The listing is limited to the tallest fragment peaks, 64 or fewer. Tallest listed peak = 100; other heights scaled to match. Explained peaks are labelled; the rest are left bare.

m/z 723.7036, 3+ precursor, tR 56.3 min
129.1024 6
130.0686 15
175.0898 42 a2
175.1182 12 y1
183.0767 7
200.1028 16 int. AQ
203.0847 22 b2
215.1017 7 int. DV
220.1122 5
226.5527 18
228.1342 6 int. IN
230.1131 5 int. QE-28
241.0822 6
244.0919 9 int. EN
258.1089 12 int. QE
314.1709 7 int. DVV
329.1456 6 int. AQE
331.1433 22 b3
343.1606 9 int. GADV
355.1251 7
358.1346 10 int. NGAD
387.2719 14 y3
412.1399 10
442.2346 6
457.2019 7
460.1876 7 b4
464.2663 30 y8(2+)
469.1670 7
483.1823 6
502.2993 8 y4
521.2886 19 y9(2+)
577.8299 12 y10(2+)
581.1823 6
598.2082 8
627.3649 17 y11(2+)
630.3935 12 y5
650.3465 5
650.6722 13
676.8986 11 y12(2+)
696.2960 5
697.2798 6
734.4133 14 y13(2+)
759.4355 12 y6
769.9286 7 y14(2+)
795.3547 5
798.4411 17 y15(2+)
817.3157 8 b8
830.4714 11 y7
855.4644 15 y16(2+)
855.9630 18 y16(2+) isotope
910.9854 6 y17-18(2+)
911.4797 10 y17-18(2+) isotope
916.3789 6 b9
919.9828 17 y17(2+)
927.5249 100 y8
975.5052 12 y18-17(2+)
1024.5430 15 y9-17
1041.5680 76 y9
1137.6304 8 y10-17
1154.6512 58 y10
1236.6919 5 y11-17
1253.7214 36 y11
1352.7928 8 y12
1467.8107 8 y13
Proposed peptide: MAQENGADVVINPAEKDLVR
P(correct): 0.99
Formula: C91H153N27O32S
Precursor error: -0.3 ppm
Source protein: Theronine dehydrogenase-like Zn-dependent dehydrogenase (Ferpe_1637, H9UDV2)
Residues: 215-234

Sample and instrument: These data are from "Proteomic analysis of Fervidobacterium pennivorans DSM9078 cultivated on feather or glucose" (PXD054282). The sample originates from Fervidobacterium pennivorans DSM 9078. Recorded for this sample: strain: DSM 9078; genome: CP003260. The peptides come from proteins digested with trypsin. MS instrument: Orbitrap Exploris 480.